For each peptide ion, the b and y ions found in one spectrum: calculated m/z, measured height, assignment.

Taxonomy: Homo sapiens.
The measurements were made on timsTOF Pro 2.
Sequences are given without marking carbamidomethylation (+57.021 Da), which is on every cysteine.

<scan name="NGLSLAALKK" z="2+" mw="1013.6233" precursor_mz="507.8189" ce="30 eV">
<mz>530.366 285.156 730.482 643.450 372.188 459.329 843.566 388.292 868.525</mz>
<height>100 93 90 80 66 50 25 24 9</height>
<ion>"y5" "b3" "y7" "y6" "b4" "y4" "y8" "y3" "b9"</ion>
</scan>

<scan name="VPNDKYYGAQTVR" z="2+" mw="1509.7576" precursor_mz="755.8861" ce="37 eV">
<mz>311.171 503.294 274.187 880.420 1237.585 1085.574 717.357 1411.696 794.416 426.198 957.479 631.352 1314.644 1200.601</mz>
<height>100 95 77 64 57 54 49 47 41 28 26 16 16 14</height>
<ion>"b3" "y4" "y2" "b7" "b11" "y9" "b6" "y12" "y7" "b4" "y8" "y6" "y11" "y10"</ion>
</scan>

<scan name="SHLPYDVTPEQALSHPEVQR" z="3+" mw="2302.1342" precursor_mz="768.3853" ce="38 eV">
<mz>634.301 1390.707 1036.553 225.098 582.810 746.381 1293.655 695.857 628.341 852.432 983.487 965.516 338.182 1338.632 1491.755</mz>
<height>100 61 59 55 55 51 49 29 26 26 16 15 14 12 12</height>
<ion>"b11++" "y12" "y9" "b2" "y10++" "y13++" "y11" "y12++" "y5" "y7" "y17++" "y8" "b3" "b12" "y13"</ion>
</scan>

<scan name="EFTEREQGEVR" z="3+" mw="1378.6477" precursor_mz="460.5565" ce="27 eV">
<mz>437.230 274.187 552.276 489.220 460.251 501.752 625.810 332.158 588.310 717.353 792.352</mz>
<height>100 59 46 42 31 24 24 24 19 8 7</height>
<ion>"y7++" "y2" "y9++" "b8++" "y4" "y8++" "y10++" "b5++" "y5" "y6" "b6"</ion>
</scan>

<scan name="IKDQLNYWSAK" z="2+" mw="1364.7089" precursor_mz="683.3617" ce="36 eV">
<mz>1124.537 491.261 305.182 881.452 242.186 357.213 598.356 1009.510 1252.632 485.272 712.399 768.367 1219.611 654.325 1061.542</mz>
<height>100 96 83 76 72 62 58 25 23 22 20 19 10 9 9</height>
<ion>"y9" "y4" "y3" "y7" "b2" "b3" "b5" "y8" "y10" "b4" "b6" "y6" "b10" "y5" "b8"</ion>
</scan>

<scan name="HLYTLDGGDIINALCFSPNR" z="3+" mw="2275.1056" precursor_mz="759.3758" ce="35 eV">
<mz>620.315 473.247 972.442 780.346 1085.526 1078.510 692.349 599.809 386.215 543.267 893.430 414.214 429.211 1198.610 743.372 964.467 515.261 1312.653 628.345 1191.594 390.677 447.219 251.150 289.162 1496.774 1383.690 800.394 372.190 656.830 486.725 857.415 1304.678 539.759 748.891 596.301 400.701 1533.748 1656.805 482.737</mz>
<height>100 92 77 74 67 58 54 46 39 38 31 25 24 24 21 20 20 19 18 17 16 15 14 13 12 12 11 9 9 9 8 7 7 6 6 5 5 4 2</height>
<ion>"y5" "y4" "b9" "y6" "b10" "y9" "b13++" "b11++" "y3" "b10++" "y7" "b3" "b8++" "b11" "b6" "y8" "b4" "b12" "b5" "y10" "y6++" "y7++" "b2" "y2" "b14" "b13" "b7" "b6++" "b12++" "b9++" "b8" "y11" "y9++" "b14++" "y10++" "b7++" "y14" "b15" "y8++"</ion>
</scan>

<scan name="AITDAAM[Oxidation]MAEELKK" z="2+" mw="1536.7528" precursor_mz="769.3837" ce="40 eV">
<mz>1137.564 717.414 1150.475 543.277 388.292 275.208 690.313 848.455 1066.527 472.240 995.490 517.334 1252.591 646.377 1353.639 401.203 821.353</mz>
<height>100 97 95 93 84 79 79 77 67 52 41 39 36 21 21 18 16</height>
<ion>"y10" "y6" "b11" "b6" "y3" "y2" "b7" "y7" "y9" "b5" "y8" "y4" "y11" "y5" "y12" "b4" "b8"</ion>
</scan>

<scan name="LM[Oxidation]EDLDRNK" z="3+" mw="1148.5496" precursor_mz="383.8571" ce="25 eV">
<mz>261.127 532.284 417.257 445.222 261.156 505.196 323.188 390.169 645.368 760.395</mz>
<height>100 73 71 65 60 59 47 13 13 13</height>
<ion>"b2" "y4" "y3" "y7++" "y2" "b4" "y5++" "b3" "y5" "y6"</ion>
</scan>

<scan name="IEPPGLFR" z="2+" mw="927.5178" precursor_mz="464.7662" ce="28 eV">
<mz>589.346 686.398 492.293 322.187 435.271</mz>
<height>100 65 59 17 7</height>
<ion>"y5" "y6" "y4" "y2" "y3"</ion>
</scan>

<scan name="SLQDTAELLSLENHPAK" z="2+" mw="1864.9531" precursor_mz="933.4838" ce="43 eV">
<mz>1008.547 695.347 444.209 895.463 452.262 1250.674 545.257 566.305 745.336 1121.631 616.294 329.182 971.504 1551.765 1300.663 1422.759 315.203 808.431 1321.711 858.420</mz>
<height>100 93 80 76 68 66 61 60 53 47 38 36 30 27 26 26 25 12 12 11</height>
<ion>"y9" "y6" "b4" "y8" "y4" "y11" "b5" "y5" "b7" "y10" "b6" "b3" "b9" "b14" "b12" "y13" "y3" "y7" "y12" "b8"</ion>
</scan>

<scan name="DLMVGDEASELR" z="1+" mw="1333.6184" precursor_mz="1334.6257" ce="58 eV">
<mz>704.357 229.118 575.315 1219.599 288.203</mz>
<height>100 97 90 33 17</height>
<ion>"y6" "b2" "y5" "y11" "y2"</ion>
</scan>